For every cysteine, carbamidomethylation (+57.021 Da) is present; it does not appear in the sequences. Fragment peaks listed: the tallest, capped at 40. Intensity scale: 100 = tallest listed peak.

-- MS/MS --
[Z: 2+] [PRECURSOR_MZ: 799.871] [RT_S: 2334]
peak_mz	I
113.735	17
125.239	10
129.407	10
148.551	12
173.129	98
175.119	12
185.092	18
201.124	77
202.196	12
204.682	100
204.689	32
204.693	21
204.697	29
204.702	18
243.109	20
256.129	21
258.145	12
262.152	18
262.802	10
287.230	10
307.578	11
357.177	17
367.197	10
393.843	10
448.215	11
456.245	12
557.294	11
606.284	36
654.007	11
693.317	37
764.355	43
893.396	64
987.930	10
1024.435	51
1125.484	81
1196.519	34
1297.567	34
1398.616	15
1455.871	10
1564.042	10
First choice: TVTTATMEASSAGESR
Chance of being right: 99%
Not ruled out: none in contention
Mods: none
Formula: C62H107N19O28S
Explained intensity: 59%
Backbone bonds with an ion: 12 of 15
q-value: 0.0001
Fragment ions: 173.129 a2 | 175.119 y1 | 201.124 b2 | 262.152 y2 | 448.215 y4 | 456.245 b5-18 | 557.294 b6-18 | 606.284 y6 | 693.317 y7 | 764.355 y8 | 893.396 y9 | 1024.435 y10 | 1125.484 y11 | 1196.519 y12 | 1297.567 y13 | 1398.616 y14

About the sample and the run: Digest: trypsin. Measurements were performed with Q Exactive as the instrument.